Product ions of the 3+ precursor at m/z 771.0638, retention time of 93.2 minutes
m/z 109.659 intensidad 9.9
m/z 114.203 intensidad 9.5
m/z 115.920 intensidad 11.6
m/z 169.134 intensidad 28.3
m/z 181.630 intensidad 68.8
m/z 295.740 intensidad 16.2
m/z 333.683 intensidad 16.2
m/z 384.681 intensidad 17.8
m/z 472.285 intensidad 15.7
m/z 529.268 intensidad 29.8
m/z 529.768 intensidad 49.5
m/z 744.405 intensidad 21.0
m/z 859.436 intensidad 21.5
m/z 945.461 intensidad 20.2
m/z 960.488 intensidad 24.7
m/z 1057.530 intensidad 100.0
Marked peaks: 472.285: y4; 744.405: y7; 859.436: y8; 960.488: y9; 1057.530: y10; 529.268: y10 2+; 945.461: b9
Possible peptides:
- STATNVEIELPVPTDASNPTVR (0.90)
PTMs: none | Chemical formula: C98H163N27O37 | Error: -0.3 ppm | Intensity explained: 51% | Bonds covered: 6 of 21 | Observed mass: 2310.170 Da | Residues the ladder does not order: S1-E9, L10-V12, A16-N18, P19-R22

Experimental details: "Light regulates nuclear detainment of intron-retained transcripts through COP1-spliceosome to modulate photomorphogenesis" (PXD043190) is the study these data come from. The specimen is from Arabidopsis thaliana. Recorded for this sample: genotype: DCS3 overexpression (HA tag); treatment: immunoprecipitation bait DCS3 (HA tag). The protease used was trypsin. Instrument: Orbitrap Fusion; fragmentation: HCD.